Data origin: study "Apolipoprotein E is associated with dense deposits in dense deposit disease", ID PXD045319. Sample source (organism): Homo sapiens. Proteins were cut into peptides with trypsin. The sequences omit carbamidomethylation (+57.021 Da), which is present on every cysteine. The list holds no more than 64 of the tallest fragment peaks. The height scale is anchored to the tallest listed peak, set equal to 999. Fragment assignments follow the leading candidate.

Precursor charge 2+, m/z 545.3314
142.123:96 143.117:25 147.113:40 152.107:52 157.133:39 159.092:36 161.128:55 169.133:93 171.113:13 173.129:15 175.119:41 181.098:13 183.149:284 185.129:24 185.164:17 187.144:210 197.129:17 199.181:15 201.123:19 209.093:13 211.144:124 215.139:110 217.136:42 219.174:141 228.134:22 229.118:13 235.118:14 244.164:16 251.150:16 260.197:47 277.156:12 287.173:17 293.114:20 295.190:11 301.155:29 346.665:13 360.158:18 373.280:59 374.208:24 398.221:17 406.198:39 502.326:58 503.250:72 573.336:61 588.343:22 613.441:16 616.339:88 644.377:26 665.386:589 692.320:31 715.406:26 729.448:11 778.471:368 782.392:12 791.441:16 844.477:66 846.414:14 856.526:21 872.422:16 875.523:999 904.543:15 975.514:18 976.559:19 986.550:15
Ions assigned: {"y1": 161.13, "y2": 260.20, "y3": 373.28, "y4": 502.33, "y5": 665.39, "y6": 778.47, "y7": 875.52, "b2": 215.14, "b5": 588.34, "y1-18": 143.12, "b2-18": 197.13, "a2": 187.14, "internal PL-28": 183.15, "internal PL": 211.14, "internal LY": 277.16, "internal YE": 293.11, "internal PLY": 374.21, "internal LYE": 406.20, "internal PLYE": 503.25, "internal PLYELV": 715.41}
Candidates, best first:
- LTPLYELVK(+14.02): 90%
PTMs: methylation on K9
Calculated mass: 1088.6481 Da
Explained intensity: 70%
Backbone bonds with an ion: 7 of 8
Species: Homo sapiens
Residues the ladder does not order: L1-T2